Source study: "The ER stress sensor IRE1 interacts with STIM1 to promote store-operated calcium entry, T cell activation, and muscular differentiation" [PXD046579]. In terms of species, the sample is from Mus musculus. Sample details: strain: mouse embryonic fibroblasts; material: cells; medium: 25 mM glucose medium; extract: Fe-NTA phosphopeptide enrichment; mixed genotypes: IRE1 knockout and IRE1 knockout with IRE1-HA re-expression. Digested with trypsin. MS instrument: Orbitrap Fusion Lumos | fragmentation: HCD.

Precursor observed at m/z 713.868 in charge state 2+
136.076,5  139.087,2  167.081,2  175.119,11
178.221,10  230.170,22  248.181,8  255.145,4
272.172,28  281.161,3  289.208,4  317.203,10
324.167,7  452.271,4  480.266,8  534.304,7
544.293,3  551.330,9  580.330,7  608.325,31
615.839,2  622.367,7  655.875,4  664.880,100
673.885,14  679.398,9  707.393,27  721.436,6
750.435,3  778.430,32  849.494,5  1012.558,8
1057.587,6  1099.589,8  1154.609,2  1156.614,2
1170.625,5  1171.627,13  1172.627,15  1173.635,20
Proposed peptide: [+229.1629]-SYQVAPLS[+79.9663]PR, confident, 99%
Molecular formula: C58[13C]4H101N15[15N]O20P
Theoretical neutral mass: 1425.7220 Da
Explained intensity: 73%
Source protein: Disks large-associated protein 5 (Dlgap5, Q8K4R9)
Location: 321-330
Protein's organism: Mus musculus
Assigned peaks: immonium Y 136.076, y1 175.119, cleaved tag 230.170, y2-NH3 255.145, y2 272.172, a1 289.208, b1 317.203, a2 452.271, b2 480.266, y5-H3PO4 551.330, a3 580.330, b3 608.325, y6-H3PO4 622.367, parent-H3PO4^2 664.880, a4 679.398, b4 707.393, y7-H3PO4 721.436, a5 750.435, b5 778.430, y8-H3PO4 849.494, y9-H3PO4 1012.558, b8-H3PO4 1057.587